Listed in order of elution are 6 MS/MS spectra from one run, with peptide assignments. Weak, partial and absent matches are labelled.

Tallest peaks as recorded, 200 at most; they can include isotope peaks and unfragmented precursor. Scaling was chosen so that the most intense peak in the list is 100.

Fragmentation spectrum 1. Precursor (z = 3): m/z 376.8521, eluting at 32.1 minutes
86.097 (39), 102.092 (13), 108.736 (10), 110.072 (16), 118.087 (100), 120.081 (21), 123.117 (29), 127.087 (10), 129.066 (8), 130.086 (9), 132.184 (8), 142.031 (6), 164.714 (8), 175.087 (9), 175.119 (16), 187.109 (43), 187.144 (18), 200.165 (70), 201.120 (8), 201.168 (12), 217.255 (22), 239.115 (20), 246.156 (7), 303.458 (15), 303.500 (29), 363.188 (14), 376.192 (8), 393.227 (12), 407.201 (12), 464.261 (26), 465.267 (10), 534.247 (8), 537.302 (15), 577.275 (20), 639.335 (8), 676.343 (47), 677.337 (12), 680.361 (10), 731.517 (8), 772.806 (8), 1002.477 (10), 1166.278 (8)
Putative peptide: DVTHVEW(ox)AR (fair, 75%)
Precursor neutral mass: 1127.534 Da
What each peak is:
y1: 175.119
y2: 246.156
y4: 577.275
y5: 676.343
y6++: 407.201
a2: 187.109
Imm-H: 110.072

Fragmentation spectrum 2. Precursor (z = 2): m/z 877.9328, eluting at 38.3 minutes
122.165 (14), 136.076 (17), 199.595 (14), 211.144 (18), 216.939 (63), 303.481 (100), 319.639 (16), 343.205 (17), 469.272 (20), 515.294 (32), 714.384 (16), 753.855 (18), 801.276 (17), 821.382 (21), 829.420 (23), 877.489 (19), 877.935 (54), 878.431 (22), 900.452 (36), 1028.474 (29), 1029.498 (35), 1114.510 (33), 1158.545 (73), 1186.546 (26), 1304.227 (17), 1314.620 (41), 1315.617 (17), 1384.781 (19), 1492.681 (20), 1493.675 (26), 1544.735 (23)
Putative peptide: LPTEGVEEADAQPVGSR (firm, 99%)
PTMs: none
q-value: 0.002
From protein: E1 ubiquitin-activating enzyme (Uba1, Q8T0L3)
Residues: 570-586
Protein's organism: Drosophila melanogaster
Precursor neutral mass: 1753.851 Da
Stretches of unproven order: T3-E4, G5-V6, A11-Q12, P13-R17
What each peak is:
y5: 515.294
y7: 714.384
y8: 829.420
y9: 900.452
y10: 1029.498
y11: 1158.545
y13: 1314.620
y15: 1544.735
y16++: 821.382
b2: 211.144
precursor++: 877.935
precursor++ isotope: 878.431
y13 isotope: 1315.617

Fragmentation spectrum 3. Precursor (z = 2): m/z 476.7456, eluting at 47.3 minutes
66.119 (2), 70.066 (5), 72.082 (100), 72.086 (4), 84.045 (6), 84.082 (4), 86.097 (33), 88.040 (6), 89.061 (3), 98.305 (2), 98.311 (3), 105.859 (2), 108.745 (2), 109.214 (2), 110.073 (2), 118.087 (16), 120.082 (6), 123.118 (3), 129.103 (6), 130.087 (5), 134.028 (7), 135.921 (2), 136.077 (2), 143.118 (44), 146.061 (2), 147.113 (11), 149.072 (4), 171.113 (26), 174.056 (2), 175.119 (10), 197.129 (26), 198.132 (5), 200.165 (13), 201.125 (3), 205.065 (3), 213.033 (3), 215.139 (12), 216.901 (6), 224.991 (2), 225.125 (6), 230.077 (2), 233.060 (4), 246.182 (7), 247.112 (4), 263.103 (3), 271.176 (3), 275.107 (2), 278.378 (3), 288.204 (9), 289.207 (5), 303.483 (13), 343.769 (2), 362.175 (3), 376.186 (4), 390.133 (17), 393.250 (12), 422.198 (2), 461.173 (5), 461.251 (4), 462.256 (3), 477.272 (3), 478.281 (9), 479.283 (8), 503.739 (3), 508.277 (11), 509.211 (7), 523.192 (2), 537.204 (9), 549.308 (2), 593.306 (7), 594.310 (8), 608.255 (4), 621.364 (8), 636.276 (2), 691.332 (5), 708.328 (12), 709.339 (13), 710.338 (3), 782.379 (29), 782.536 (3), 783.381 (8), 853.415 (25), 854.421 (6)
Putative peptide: VAC[+58.0055]LDFVK (good, 90%)
From protein: Thioredoxin reductase 1, mitochondrial (Trxr1, P91938)
Residues: 140-147
Protein's organism: Drosophila melanogaster
Precursor neutral mass: 951.477 Da
What each peak is:
y1: 147.113
y2: 246.182
y3: 393.250
y4: 508.277
y5: 621.364
y6: 782.379
y7: 853.415
b2: 171.113
y1-H2O: 129.103
y1-NH3: 130.087
a2: 143.118
int(AC[+58.0055]-CO): 205.065
int(AC[+58.0055]): 233.060
int(C[+58.0055]L-CO): 247.112
int(DF): 263.103
int(C[+58.0055]L): 275.107
int(DFV): 362.175
int(LDF): 376.186
int(C[+58.0055]LD): 390.133
int(AC[+58.0055]LD): 461.173
int(C[+58.0055]LDF): 537.204
Imm-V: 72.082
Imm-K-NH3: 84.082
Imm-L/I: 86.097
Imm-D: 88.040
Imm-F: 120.082
y6 isotope: 783.381
y7 isotope: 854.421

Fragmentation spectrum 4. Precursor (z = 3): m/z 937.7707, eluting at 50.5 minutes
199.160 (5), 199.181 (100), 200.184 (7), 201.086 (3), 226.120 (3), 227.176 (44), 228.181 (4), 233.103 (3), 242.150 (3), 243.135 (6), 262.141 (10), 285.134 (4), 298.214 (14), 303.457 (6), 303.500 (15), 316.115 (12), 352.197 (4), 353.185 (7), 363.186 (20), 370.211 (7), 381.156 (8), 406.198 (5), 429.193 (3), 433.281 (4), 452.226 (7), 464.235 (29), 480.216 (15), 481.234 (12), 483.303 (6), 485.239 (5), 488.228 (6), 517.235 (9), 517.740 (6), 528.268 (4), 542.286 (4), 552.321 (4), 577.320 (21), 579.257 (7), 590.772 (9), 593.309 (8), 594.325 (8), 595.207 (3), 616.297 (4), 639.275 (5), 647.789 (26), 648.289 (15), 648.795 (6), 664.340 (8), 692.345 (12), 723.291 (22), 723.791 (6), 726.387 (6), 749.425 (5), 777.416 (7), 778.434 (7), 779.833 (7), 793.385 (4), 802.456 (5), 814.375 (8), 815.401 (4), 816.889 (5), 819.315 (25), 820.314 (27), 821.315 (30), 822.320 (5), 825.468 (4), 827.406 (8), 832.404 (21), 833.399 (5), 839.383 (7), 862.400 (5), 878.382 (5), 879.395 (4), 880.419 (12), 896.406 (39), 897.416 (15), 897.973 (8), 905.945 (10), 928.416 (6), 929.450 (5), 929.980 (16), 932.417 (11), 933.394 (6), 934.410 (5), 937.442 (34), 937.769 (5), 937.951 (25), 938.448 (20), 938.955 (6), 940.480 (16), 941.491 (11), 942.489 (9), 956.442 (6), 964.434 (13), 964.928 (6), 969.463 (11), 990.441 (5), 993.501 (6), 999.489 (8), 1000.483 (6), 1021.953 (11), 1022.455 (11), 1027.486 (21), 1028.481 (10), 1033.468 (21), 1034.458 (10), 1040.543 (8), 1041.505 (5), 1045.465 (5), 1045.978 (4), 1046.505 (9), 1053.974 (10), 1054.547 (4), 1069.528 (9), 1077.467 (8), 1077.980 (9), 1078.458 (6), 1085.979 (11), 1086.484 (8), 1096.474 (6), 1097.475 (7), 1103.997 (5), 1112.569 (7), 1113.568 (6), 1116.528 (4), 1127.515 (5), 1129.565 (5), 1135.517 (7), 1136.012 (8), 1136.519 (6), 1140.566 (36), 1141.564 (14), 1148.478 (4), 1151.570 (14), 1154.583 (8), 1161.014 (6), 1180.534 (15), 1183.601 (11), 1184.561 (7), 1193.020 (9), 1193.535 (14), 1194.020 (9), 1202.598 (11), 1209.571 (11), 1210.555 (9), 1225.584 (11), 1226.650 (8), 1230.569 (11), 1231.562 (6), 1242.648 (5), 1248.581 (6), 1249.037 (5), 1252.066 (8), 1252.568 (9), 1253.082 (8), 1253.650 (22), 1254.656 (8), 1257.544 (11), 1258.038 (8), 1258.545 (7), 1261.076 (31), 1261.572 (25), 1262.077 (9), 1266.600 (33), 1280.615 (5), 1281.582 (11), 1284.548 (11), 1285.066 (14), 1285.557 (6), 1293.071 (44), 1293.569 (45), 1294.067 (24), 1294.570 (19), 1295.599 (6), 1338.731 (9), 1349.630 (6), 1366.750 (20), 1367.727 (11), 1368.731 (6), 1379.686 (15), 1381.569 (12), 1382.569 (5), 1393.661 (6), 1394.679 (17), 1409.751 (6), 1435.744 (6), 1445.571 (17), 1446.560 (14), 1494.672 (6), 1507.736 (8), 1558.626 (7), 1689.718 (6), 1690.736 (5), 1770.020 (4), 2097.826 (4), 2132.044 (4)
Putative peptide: LIAEDVQDRNVLC[+47.9847]NFHGM[+15.9949]DLTTDK (tentative, 40%)
Precursor neutral mass: 2810.290 Da
What each peak is:
y2: 262.141
y3: 363.186
y4: 464.235
y5: 577.320
y6: 692.345
y7: 839.383
y8: 896.406
y9: 1033.468
y9++: 517.235
y10: 1180.534
y10++: 590.772
y11++: 647.789
y12: 1445.571
y12++: 723.291
y13++: 779.833
y16++: 964.434
y17++: 1021.953
y18++: 1085.979
y19++: 1135.517
y20++: 1193.020
y21++: 1257.544
y22++: 1293.071
b2: 227.176
b3: 298.214
b5: 542.286
b9: 1040.543
b10: 1154.583
b11: 1253.650
b12: 1366.750
y8-CH4SO: 832.404
y9-CH4SO: 969.463
y9-CH4SO++: 485.239
y10-CH4SO: 1116.528
y11-NH3++: 639.275
y12-CH4SO: 1381.569
y18-NH3++: 1077.467
y21-NH3++: 1249.037
y22-CH4SO++: 1261.076
y22-NH3++: 1284.548
a2: 199.181
precursor+++: 937.769
int(AE): 201.086
int(FH): 285.134
int(AED): 316.115
int(RNVL): 483.303
a2 isotope: 200.184
b2 isotope: 228.181
y9++ isotope: 517.740
y11++ isotope: 648.289
y11++ 2nd isotope: 648.795
y12++ isotope: 723.791
y8 isotope: 897.416
y16++ isotope: 964.928
y17++ isotope: 1022.455
y18++ isotope: 1086.484
y19++ isotope: 1136.012
y19++ 2nd isotope: 1136.519
b11 isotope: 1254.656
y21++ isotope: 1258.038
y21++ 2nd isotope: 1258.545
y22-CH4SO++ isotope: 1261.572
y22-CH4SO++ 2nd isotope: 1262.077
y22++ isotope: 1293.569
y22++ 2nd isotope: 1294.067
y22++ 3rd isotope: 1294.570
y12-CH4SO isotope: 1382.569

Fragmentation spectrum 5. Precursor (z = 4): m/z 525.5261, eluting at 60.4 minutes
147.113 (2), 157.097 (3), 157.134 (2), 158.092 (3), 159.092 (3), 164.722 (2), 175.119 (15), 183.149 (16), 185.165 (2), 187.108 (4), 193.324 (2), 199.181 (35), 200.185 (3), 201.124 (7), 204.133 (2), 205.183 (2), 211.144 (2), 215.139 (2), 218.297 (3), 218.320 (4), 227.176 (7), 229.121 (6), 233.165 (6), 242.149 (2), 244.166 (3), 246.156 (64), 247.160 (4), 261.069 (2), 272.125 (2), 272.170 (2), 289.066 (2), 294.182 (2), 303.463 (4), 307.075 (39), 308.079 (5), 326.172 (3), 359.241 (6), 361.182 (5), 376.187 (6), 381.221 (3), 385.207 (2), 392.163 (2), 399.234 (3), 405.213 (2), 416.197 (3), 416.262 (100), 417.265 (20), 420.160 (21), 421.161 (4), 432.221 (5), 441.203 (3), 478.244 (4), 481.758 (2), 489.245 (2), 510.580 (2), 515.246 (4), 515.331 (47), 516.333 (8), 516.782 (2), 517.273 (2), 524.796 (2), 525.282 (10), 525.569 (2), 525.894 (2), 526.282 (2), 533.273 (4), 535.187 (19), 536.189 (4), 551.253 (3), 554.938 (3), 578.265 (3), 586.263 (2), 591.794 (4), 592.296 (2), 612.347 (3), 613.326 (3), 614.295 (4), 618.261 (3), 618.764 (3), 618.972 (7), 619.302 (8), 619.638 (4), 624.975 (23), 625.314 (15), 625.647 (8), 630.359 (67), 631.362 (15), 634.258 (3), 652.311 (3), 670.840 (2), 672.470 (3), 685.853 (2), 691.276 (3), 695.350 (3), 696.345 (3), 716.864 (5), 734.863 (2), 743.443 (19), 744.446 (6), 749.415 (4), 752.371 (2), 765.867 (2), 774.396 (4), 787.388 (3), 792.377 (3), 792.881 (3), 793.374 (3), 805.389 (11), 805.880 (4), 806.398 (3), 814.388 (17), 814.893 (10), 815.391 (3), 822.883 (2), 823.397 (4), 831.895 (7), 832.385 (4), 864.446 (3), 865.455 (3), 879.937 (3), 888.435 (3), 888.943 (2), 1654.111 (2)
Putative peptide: unidentified
Precursor neutral mass: 2098.075 Da

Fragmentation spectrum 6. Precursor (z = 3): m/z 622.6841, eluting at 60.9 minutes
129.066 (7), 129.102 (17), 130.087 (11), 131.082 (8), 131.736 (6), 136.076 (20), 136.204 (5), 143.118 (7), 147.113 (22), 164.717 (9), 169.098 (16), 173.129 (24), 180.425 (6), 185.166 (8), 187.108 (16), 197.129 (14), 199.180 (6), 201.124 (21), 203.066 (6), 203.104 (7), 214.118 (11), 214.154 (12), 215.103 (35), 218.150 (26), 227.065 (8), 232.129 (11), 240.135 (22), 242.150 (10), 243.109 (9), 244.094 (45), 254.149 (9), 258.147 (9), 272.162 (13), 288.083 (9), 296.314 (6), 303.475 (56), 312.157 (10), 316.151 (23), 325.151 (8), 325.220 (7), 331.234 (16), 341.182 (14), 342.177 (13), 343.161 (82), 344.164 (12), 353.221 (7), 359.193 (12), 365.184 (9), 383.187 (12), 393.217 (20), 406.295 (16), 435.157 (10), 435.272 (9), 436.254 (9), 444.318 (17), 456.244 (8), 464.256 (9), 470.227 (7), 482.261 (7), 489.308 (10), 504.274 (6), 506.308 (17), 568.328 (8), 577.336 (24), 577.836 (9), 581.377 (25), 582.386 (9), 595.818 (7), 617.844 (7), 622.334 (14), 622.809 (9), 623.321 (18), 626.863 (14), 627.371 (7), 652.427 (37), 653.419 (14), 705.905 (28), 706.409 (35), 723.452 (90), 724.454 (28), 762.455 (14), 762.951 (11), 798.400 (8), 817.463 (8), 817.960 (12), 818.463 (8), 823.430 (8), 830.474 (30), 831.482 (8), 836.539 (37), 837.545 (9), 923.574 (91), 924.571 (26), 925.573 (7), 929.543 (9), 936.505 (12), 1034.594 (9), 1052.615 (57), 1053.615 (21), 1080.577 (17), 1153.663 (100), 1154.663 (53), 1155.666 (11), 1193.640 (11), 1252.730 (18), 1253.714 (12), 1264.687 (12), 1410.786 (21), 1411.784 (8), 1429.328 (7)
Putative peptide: VN(deam)QIGTVTESIAAHLLAK (good, 90%); or VNQ(deam)IGTVTESIAAHLLAK (speculative, 5%)
PTMs: deamidation on N2
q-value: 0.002
From protein: Enolase (Eno, P15007)
Residues: 412-429
Protein's organism: Drosophila melanogaster
Precursor neutral mass: 1865.030 Da
Stretches of unproven order: V1-N2, G5-T6
What each peak is (first sequence):
y1: 147.113
y2: 218.150
y3: 331.234
y4: 444.318
y5: 581.377
y7: 723.452
y8: 836.539
y9: 923.574
y10: 1052.615
y11: 1153.663
y11++: 577.336
y12: 1252.730
y12++: 626.863
y14: 1410.786
y14++: 705.905
y15++: 762.455
b2: 215.103
b3: 343.161
b4: 456.244
y1-H2O: 129.102
y1-NH3: 130.087
y2-NH3: 201.124
y10-H2O: 1034.594
y11-H2O++: 568.328
y16-H2O++: 817.463
y16-NH3++: 817.960
b3-H2O: 325.151
a2: 187.108
int(QI-CO): 214.154
int(GTV-H2O): 240.135
int(QI): 242.150
int(N(deam)Q): 244.094
int(IGT-H2O): 254.149
int(GTV): 258.147
int(IGT): 272.162
int(GTVT): 359.193
int(AHLL): 435.272
b3 isotope: 344.164
y11++ isotope: 577.836
y14++ isotope: 706.409
y7 isotope: 724.454
y15++ isotope: 762.951
y16-NH3++ isotope: 818.463
y8 isotope: 837.545
y9 isotope: 924.571
y9 2nd isotope: 925.573
y10 isotope: 1053.615
y11 isotope: 1154.663
y11 2nd isotope: 1155.666
y14 isotope: 1411.784

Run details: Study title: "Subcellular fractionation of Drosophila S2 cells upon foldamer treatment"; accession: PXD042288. The sample originates from Drosophila melanogaster. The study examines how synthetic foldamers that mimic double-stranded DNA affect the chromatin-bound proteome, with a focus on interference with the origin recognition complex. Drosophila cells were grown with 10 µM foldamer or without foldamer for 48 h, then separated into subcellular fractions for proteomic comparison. Cells were separated with a subcellular protein fractionation kit with an adapted MNase step, then digested by iST with SP3. Peptides were run on nanoLC C18 with a 50-min gradient and DDA on a Q Exactive HF or Orbitrap Exploris 480. Enzyme: trypsin. Mass spectrometer: Q Exactive HF. Fragmentation method: HCD.